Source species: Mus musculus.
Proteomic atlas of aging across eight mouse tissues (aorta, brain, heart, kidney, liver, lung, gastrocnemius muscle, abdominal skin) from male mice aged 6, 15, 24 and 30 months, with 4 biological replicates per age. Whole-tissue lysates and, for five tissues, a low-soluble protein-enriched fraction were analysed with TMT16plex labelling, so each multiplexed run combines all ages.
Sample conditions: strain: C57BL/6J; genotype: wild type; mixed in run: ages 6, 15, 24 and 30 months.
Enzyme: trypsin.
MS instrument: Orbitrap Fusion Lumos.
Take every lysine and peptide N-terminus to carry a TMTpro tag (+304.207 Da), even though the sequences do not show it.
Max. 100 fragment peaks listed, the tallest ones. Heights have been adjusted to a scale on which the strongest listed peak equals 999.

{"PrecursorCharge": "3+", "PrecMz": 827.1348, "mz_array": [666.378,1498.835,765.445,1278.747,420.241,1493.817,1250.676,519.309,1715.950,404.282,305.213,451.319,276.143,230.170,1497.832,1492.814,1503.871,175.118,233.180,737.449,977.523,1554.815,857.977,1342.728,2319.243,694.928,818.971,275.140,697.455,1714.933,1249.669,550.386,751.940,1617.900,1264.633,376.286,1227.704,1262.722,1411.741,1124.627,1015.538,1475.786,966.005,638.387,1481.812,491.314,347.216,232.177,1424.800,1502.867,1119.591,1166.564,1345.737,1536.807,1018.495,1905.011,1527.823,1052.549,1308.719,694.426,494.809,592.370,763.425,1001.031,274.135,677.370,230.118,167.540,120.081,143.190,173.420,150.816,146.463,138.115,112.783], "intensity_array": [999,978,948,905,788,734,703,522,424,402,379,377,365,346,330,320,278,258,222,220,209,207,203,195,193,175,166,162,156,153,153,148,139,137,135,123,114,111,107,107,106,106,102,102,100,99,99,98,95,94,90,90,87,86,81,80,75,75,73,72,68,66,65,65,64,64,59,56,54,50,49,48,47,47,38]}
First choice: DVFVPDDKEEFVK - 99%
Modifications: only the fixed ones; Elemental formula: C96[13C]21H182N18[15N]6O33; Precursor mass error: -0.1 ppm; Explained intensity: 36%; Cleavages seen: 10 of 12; From protein: Myosin-7 (Myh7, Q91Z83); Residues: 36-48; Organism: Mus musculus; Precursor neutral mass: 2478.383 Da
Identified fragments: 120.081 = F immonium, 305.213 = tag ion, 420.241 = b1, 451.319 = y1, 491.314 = a2, 519.309 = b2, 550.386 = y2, 638.387 = a3, 666.378 = b3, 694.426 = y6++, 697.455 = y3, 737.449 = a4, 751.940 = y7++, 765.445 = b4, 857.977 = y9++, 977.523 = b6, 1018.495 = int PDDKEE, 1502.867 = y7, 1617.900 = y8, 1714.933 = y9